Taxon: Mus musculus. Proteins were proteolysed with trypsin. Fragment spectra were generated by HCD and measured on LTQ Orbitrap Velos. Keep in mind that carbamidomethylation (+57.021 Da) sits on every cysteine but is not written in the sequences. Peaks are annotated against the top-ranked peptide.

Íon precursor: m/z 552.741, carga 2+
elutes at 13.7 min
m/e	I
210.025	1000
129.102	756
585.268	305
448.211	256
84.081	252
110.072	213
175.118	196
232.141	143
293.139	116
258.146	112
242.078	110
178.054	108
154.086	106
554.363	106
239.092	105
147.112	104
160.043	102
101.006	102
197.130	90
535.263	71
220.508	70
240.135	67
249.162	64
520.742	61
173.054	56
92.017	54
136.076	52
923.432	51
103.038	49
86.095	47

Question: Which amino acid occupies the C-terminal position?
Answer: That is arginine (R).

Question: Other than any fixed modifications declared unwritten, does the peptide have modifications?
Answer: Yes, it carries oxidation on M4.

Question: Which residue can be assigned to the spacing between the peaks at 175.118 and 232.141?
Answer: The distance between the peaks is 57.023, which fits the residue mass of glycine (G), 57.021.

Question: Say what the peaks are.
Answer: 175.118 y1 +R, 232.141 y2 +G, 448.211 y4 +SE, 585.268 y5 +H, 293.139 y5++, 173.054 b2 +DG, 242.078 b3-H2O, 520.742 p-CH4SO++, 86.095 L/I immonium, 110.072 H immonium

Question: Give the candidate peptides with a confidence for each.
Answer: DGSM[Oxidation]LHSEGR (confidence 99%)